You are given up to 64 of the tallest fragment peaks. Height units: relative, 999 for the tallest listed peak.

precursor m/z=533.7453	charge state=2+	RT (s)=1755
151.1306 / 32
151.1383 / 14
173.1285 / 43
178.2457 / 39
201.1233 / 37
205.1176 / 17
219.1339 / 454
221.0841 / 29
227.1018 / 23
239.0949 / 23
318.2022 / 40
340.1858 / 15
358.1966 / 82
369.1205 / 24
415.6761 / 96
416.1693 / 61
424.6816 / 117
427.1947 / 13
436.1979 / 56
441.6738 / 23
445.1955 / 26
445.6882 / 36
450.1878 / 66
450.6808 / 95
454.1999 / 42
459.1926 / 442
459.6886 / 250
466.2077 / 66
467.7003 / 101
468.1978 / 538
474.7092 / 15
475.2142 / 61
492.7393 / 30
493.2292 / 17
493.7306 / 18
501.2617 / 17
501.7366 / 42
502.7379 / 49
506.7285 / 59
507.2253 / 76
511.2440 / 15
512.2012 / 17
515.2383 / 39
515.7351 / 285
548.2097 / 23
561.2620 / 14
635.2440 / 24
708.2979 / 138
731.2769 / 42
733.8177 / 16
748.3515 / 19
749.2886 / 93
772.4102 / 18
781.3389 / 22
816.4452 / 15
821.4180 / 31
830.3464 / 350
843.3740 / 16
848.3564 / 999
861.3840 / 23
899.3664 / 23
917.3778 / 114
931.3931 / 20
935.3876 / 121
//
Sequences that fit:
- ERDM[+15.9949]SNVSL: very strong, 99%
Calculated mass: 1065.4761 Da | Mass error: -0.0 ppm | Intensity explained: 67% | Cleavages seen: 6 of 8 | Protein match: Mitochondrial-processing peptidase subunit alpha (PMPCA, Q10713) | Location: 301-309 | Protein's organism: Homo sapiens
Fragment annotation:
| m/z | ion |
|---|---|
| 848.36 | b7+ |
| 468.20 | b8++ |
| 219.13 | y2+ |
| 459.19 | b8-H2O++ |
| 830.35 | b7-H2O+ |
| 459.69 | b8-NH3++ |
| 935.39 | b8+ |
| 424.68 | b7++ |
| 917.38 | b8-H2O+ |
| 415.68 | b7-H2O++ |
| 749.29 | b6+ |
| 416.17 | b7-NH3++ |
| 731.28 | b6-H2O+ |
| 318.20 | y3+ |
| 201.12 | y2-H2O+ |
| 635.24 | b5+ |
| 548.21 | b4+ |
| 781.34 | y7+ |
| 501.26 | y5-H2O+ |

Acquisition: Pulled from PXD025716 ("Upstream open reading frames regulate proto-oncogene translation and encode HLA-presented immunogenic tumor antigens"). Sample species: Homo sapiens. Sample conditions: material: CD34-enriched hematopoietic progenitor cells from mobilized blood; clinical group: benign (no hematological malignancy); extract: HLA class I peptides (W6/32 immunoaffinity); method: nano-LC-MS/MS, Orbitrap Fusion Lumos, CID, positive. No enzymatic digestion preceded the measurement of these peptides. Fragmented by CID.